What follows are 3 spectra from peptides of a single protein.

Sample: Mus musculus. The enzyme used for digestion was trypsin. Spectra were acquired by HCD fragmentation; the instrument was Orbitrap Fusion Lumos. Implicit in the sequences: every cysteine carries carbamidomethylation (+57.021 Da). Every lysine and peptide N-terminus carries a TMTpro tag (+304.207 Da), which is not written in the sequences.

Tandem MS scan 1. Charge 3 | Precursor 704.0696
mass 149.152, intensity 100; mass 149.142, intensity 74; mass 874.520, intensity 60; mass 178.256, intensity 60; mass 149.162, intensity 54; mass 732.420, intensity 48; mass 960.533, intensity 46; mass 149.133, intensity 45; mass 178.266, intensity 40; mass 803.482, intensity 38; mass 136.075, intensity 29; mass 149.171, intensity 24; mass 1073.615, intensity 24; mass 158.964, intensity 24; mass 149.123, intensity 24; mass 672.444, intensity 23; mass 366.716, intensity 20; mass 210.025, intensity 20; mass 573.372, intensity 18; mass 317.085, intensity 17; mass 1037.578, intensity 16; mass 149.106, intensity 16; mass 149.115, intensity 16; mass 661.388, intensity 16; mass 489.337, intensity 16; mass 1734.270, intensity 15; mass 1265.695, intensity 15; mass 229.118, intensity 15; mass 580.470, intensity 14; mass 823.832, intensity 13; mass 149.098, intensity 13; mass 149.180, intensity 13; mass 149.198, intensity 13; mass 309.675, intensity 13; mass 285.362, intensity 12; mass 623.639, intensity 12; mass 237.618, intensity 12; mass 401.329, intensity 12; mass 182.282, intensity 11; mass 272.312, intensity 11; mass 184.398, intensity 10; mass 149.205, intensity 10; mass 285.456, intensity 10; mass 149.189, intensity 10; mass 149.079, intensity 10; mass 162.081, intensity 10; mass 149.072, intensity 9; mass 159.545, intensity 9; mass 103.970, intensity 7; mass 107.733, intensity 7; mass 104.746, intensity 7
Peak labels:
y5	573.372
y6	672.444
y7	803.482
y8	874.520
y9	1037.578
y11	1265.695
b2	489.337
b4	661.388
b5	732.420
b7	960.533
b8	1073.615
Y immonium	136.075
Proposed sequence: LADGAIDLYAMVVVLSR
Assignment confidence: high

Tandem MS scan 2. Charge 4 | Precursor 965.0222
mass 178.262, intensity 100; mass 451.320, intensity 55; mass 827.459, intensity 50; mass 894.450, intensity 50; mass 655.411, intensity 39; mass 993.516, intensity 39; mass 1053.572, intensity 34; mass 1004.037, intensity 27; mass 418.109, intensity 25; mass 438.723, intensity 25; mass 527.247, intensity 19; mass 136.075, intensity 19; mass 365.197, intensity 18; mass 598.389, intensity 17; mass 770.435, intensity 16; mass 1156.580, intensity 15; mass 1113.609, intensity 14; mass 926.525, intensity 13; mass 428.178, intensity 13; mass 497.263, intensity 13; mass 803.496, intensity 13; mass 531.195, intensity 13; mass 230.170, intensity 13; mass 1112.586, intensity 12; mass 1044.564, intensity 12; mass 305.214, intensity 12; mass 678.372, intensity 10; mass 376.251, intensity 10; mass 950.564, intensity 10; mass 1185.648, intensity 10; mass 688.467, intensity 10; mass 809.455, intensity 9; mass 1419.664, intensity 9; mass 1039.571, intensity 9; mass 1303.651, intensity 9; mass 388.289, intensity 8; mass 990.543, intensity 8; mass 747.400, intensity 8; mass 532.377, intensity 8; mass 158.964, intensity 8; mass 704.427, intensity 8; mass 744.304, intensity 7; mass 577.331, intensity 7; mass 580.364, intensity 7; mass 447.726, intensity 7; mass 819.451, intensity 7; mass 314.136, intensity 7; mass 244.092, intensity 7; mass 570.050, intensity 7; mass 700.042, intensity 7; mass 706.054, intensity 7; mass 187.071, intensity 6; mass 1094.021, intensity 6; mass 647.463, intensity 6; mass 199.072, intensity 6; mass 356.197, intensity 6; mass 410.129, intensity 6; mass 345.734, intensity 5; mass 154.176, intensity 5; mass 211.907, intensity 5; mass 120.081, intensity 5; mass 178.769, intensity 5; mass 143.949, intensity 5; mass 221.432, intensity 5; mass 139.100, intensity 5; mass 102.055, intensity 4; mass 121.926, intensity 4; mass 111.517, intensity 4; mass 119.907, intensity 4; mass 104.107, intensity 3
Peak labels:
y1	451.320
y2	598.389
y3	655.411
y4	770.435
y5	827.459
y6	926.525
y8	1112.586
b1	376.251
b3	577.331
b4	678.372
b6	894.450
b7	993.516
b8	1156.580
b9	1303.651
b13++	1004.037
b14++	1053.572
y5-H2O	809.455
b5-H2O	747.400
b14-H2O++	1044.564
int. GE	187.071
int. EN	244.092
int. PSE	314.136
int. PSEN	428.178
int. PSENV	527.247
int. VK	532.377
int. GVKV	688.467
int. DGVK	704.427
E immonium	102.055
F immonium	120.081
Y immonium	136.075
cleaved tag	305.214
Proposed sequence: ASNTSEVYFDGVKVPSENVLGEVGDGFK
Assignment confidence: high

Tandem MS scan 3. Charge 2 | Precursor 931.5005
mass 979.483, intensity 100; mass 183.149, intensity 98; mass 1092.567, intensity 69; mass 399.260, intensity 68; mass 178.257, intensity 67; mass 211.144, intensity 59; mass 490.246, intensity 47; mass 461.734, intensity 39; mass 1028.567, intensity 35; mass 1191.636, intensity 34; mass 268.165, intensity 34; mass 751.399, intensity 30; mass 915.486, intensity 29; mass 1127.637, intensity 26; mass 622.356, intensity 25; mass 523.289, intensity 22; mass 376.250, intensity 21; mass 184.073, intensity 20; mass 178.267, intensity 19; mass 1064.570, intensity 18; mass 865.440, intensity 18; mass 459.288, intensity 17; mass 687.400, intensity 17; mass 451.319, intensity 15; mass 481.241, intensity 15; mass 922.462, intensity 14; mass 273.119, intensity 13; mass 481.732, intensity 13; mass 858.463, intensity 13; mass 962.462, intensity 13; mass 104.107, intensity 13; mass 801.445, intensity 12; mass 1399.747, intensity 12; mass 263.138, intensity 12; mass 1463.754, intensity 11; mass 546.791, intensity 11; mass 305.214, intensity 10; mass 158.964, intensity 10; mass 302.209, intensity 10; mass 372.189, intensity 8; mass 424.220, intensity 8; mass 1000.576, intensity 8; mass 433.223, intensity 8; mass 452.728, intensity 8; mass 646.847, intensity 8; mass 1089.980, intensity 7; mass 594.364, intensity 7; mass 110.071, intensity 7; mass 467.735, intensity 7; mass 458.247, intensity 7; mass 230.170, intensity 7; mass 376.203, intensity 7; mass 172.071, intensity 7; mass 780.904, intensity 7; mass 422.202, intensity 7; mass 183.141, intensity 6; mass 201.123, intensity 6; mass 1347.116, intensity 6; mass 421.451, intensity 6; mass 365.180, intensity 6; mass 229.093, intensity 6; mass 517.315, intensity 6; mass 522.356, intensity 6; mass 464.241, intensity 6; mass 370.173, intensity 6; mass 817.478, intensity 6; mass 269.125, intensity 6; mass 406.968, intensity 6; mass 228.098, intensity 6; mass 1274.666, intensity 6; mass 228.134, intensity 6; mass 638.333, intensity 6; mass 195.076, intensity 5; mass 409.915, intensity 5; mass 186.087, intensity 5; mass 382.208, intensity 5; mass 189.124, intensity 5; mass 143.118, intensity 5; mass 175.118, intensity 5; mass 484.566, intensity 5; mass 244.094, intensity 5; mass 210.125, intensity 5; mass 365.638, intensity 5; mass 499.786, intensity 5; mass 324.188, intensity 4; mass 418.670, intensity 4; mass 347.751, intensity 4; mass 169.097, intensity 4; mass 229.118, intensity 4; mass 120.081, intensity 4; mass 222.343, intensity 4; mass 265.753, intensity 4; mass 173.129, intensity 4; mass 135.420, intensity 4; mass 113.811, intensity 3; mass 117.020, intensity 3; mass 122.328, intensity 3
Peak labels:
y2	189.124
y3	302.209
y4	399.260
b1	376.250
b2	523.289
b3	622.356
b4	751.399
b5	865.440
b6	922.462
b7	979.483
b8	1092.567
b9	1191.636
b12	1463.754
b2-CH4SO	459.288
b4-CH4SO	687.400
b5-CH4SO	801.445
b6-CH4SO	858.463
b7-CH4SO	915.486
b7-NH3	962.462
b8-CH4SO	1028.567
b9-CH4SO	1127.637
b10-H2O	1274.666
b12-CH4SO	1399.747
a3	594.364
a8	1064.570
int. GGL	228.134
int. NGG	229.093
int. PLG	268.165
int. GNP	269.125
int. TGN	273.119
int. TGNP	370.173
int. VTGN	372.189
int. GNPL	382.208
cleaved tag	305.214
Proposed sequence: AM[Oxidation]VENGGLVTGNPLGI
Assignment confidence: fairly high

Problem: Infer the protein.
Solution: Very long-chain specific acyl-CoA dehydrogenase, mitochondrial (Acadvl, P50544).

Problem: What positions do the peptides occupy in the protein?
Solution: ASNTSEVYFDGVKVPSENVLGEVGDGFK (305-332), LADGAIDLYAMVVVLSR (569-585), AMVENGGLVTGNPLGI (641-656).

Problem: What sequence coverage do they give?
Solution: They account for 61 of the protein's 656 residues (9%).